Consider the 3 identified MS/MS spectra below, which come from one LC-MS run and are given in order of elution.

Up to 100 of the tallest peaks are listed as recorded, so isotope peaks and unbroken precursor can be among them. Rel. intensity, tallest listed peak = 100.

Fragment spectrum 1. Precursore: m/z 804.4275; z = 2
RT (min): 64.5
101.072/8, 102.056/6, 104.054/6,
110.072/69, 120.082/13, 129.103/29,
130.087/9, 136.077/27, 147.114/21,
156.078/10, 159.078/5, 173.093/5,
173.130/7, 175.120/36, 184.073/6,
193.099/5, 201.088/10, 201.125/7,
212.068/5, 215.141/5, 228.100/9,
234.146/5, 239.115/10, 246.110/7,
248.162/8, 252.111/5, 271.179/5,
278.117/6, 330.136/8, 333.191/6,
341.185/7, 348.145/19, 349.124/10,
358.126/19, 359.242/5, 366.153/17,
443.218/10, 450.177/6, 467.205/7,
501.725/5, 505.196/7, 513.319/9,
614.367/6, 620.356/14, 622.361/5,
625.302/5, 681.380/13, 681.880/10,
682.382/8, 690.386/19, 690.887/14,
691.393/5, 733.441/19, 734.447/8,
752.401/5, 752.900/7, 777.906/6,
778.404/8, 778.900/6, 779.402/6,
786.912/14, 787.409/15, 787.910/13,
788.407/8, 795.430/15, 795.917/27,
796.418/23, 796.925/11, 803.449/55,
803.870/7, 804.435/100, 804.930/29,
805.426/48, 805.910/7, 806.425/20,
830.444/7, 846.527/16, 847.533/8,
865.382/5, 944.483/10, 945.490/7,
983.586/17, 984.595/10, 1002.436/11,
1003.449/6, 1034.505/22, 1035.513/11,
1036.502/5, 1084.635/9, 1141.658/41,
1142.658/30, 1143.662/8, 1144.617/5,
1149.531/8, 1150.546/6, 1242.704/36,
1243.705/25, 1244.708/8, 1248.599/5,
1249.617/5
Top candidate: NNHTGTHILNFALR [very strong]
From protein: Alanine--tRNA ligase (ALA1, Q5A8K2); Precursor neutral mass: 1606.840 Da; Residues the ladder does not order: N10-F11, A12-L13
Peak identities: 175.120 y(1) +R; 359.242 y(3) +AL; 620.356 y(5) +NF; 733.441 y(6) +L; 846.527 y(7) +I; 983.586 y(8) +H; 1084.635 y(9) +T; 1141.658 y(10) +G; 1242.704 y(11) +T; 690.386 y(12)++ +H; 366.153 b(3) +NNH; 467.205 b(4) +T; 271.179 y(2)-NH3; 681.380 y(12)-H2O++; 212.068 b(2)-NH3; 348.145 b(3)-H2O; 450.177 b(4)-NH3; 795.430 p-H2O++; 795.917 p-NH3++; 804.435 p++; 159.078 internal TG; 239.115 internal HT; 252.111 internal NH; 110.072 imm(H); 120.082 imm(F); 681.880 y(12)-H2O++ iso1; 682.382 y(12)-H2O++ iso2; 690.887 y(12)++ iso1; 691.393 y(12)++ iso2; 734.447 y(6) iso1; 796.418 p-NH3++ iso1; 796.925 p-NH3++ iso2; 804.930 p++ iso1; 805.426 p++ iso2; 847.533 y(7) iso1; 984.595 y(8) iso1; 1142.658 y(10) iso1; 1143.662 y(10) iso2; 1243.705 y(11) iso1; 1244.708 y(11) iso2

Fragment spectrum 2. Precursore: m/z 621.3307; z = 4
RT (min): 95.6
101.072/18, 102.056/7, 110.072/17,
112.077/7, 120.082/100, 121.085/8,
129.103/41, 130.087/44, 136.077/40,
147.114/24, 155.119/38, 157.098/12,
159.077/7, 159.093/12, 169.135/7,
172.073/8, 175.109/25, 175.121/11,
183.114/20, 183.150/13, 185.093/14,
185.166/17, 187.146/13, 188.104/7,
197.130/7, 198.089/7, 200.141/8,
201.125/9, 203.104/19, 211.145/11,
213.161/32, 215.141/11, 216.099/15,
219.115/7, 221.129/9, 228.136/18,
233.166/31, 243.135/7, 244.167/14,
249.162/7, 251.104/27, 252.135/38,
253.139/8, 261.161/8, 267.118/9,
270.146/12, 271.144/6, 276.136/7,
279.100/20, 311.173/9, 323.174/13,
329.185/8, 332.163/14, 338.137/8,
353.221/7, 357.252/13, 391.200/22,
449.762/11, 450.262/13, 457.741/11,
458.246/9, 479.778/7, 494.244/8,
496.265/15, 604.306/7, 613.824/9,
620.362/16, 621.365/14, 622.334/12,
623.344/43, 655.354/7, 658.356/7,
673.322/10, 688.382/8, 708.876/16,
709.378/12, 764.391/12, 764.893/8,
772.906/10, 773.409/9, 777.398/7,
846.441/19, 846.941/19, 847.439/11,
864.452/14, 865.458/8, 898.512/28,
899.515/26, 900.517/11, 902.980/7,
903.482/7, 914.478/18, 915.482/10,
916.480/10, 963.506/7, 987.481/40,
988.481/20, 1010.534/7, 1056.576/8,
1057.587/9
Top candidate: TTFINTLFQTSLKPHQEPSHR [very strong]
From protein: Septin (CDC12, A0A1D8PCY5); Precursor neutral mass: 2481.294 Da; Residues the ladder does not order: F3-I4, N5-T6, S11-K13, P14-E17, P18-H20
Peak identities: 175.121 y(1) +R; 496.265 y(4) +PSH; 987.481 y(8); 494.244 y(8)++; 658.356 y(11)++ +SLK; 708.876 y(12)++ +T; 772.906 y(13)++ +Q; 846.441 y(14)++ +F; 902.980 y(15)++ +L; 1010.534 y(17)++ +NT; 203.104 b(2) +TT; 764.391 y(13)-NH3++; 185.093 b(2)-H2O; 332.163 b(3)-H2O; 175.109 a(2); 311.173 internal INT-H2O; 329.185 internal INT; 101.072 imm(Q); 102.056 imm(E); 110.072 imm(H); 120.082 imm(F); 121.085 imm(F) iso1; 709.378 y(12)++ iso1; 764.893 y(13)-NH3++ iso1; 773.409 y(13)++ iso1; 846.941 y(14)++ iso1; 847.439 y(14)++ iso2; 903.482 y(15)++ iso1; 988.481 y(8) iso1

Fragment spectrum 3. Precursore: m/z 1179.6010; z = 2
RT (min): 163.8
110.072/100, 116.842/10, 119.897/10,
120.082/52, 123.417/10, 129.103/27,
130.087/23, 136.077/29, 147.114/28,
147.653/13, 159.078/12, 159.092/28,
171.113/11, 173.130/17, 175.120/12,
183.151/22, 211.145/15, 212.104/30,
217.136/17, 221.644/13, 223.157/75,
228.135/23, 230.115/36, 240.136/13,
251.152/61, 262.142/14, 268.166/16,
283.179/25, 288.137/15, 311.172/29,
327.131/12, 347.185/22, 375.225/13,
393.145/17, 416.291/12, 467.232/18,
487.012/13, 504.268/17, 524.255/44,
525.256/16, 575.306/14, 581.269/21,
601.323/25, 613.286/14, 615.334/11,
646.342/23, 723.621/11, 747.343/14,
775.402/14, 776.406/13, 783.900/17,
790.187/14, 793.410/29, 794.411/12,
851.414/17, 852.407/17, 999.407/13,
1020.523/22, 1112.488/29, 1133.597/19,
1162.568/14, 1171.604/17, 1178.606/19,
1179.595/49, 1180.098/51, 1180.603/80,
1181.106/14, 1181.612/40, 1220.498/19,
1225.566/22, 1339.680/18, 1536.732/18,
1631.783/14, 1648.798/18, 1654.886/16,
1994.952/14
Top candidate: HINTDSDSELLLNIFAAELDK [very strong]
From protein: Amidophosphoribosyltransferase (ADE4, A0A1D8PE37); Precursor neutral mass: 2357.187 Da; Residues the ladder does not order: H1-I2, N3-D5, S6-E9, N13-I14
Peak identities: 147.114 y(1) +K; 262.142 y(2) +D; 375.225 y(3) +L; 504.268 y(4) +E; 575.306 y(5) +A; 646.342 y(6) +A; 793.410 y(7) +F; 1020.523 y(9) +NI; 251.152 b(2) +HI; 581.269 b(5) +NTD; 999.407 b(9); 1112.488 b(10) +L; 1225.566 b(11) +L; 613.286 b(11)++; 129.103 y(1)-H2O; 130.087 y(1)-NH3; 775.402 y(7)-H2O; 347.185 b(3)-H2O; 223.157 a(2); 1179.595 p++; 228.135 internal IN; 110.072 imm(H); 120.082 imm(F); 776.406 y(7)-H2O iso1; 794.411 y(7) iso1; 1180.098 p++ iso1; 1180.603 p++ iso2; 1181.106 p++ iso3

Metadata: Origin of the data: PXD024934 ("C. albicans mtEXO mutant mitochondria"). Biological source: Candida albicans. The study examines how loss of the main mitochondrial RNA-degrading complex (mtEXO) changes the mitochondrial proteome of Candida albicans. Proteins from mitochondria isolated from mutant and control strains were compared by LC-MS/MS. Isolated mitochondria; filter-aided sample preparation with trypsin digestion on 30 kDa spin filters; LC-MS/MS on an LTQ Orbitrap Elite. Sample details: material: isolated mitochondria; extract: FASP trypsin digest. Proteolytic enzyme: trypsin. The measurements used LTQ Orbitrap Elite as the mass spectrometer and HCD for fragmentation.